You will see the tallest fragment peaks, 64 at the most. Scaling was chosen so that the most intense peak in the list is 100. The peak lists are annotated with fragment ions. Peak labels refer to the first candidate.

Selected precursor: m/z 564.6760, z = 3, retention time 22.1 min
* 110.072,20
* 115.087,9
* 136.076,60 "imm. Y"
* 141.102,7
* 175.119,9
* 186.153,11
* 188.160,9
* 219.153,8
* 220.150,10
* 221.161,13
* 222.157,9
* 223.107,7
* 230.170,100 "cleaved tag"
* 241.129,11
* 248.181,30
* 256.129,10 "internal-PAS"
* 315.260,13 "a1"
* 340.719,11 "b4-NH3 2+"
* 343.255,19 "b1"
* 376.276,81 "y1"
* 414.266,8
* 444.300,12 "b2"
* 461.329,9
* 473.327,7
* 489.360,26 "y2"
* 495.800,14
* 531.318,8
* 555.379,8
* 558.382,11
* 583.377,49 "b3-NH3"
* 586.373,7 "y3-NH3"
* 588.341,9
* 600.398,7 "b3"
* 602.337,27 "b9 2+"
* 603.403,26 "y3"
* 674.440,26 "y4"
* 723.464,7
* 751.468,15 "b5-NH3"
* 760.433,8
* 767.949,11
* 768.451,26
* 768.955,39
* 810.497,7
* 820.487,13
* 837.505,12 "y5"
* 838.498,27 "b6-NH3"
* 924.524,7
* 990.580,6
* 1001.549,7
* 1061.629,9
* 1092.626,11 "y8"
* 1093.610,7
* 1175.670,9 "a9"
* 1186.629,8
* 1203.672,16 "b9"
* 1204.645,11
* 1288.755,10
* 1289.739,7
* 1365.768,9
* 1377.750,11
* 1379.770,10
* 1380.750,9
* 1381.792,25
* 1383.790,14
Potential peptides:
1. [+229.1629]-LTRPASYANIK[+229.1629], confident
Modified residues: a TMT 6/10/11-plex tag on the N-terminus and a TMT 6/10/11-plex tag on K11
Molecular formula: C71[13C]8H132N18[15N]2O20
Calculated monoisotopic mass: 1691.0136 Da
Mass error: -4.4 ppm
Taxon: Danio rerio
Precursor neutral mass: 1691.006 Da
Order not fixed by the main ion series: P4-S6

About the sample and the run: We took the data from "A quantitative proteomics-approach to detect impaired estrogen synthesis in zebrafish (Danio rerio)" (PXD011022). The origin of the sample is Danio rerio. Sample details: material: testis; time: 21 days exposure. The enzyme used for digestion was trypsin. Data were collected on Q Exactive.